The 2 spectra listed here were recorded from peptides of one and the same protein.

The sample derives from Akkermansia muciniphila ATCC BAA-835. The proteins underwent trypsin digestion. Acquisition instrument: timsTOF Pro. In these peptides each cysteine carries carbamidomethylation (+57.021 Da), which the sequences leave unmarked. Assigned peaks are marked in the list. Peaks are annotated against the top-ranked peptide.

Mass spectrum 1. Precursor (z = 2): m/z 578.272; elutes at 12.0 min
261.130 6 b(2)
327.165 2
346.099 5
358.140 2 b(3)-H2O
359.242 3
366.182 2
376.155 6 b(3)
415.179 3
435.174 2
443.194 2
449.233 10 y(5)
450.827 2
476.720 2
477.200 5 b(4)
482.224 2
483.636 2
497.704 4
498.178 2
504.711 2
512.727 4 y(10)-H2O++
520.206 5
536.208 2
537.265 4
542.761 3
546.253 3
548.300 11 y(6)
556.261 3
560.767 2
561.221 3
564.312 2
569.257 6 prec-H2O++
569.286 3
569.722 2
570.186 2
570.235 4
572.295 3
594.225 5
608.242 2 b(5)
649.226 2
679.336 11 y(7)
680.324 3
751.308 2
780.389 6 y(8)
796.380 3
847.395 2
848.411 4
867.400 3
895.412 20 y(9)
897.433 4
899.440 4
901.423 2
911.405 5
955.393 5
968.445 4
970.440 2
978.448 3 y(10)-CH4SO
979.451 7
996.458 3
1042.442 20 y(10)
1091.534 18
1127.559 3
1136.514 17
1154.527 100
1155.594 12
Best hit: IM[Oxidation]DTMVGASSK
Probability correct: 0.99

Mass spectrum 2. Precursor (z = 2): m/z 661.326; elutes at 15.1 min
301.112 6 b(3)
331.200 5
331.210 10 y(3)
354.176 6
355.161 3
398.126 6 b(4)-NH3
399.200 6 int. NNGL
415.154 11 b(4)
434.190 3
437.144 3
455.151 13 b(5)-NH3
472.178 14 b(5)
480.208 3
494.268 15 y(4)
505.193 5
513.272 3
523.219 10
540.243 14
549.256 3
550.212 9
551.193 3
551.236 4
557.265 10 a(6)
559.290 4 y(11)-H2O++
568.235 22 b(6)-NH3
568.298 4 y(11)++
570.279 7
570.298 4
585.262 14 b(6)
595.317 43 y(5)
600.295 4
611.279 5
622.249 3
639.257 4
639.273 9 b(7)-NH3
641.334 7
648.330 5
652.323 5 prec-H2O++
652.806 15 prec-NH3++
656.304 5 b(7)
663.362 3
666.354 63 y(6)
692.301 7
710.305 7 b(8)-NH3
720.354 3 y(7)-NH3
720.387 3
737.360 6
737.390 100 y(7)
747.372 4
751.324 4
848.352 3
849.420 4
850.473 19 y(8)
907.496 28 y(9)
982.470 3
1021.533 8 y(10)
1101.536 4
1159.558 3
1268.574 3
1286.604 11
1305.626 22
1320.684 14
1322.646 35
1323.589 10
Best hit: DANNGLAATYGVR
Probability correct: 0.99

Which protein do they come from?
Thioredoxin (Amuc_0691, B2UPZ3).

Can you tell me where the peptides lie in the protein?
DANNGLAATYGVR (59-71), IMDTMVGASSK (84-94).

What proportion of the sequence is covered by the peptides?
They cover 24 of 105 residues (23%).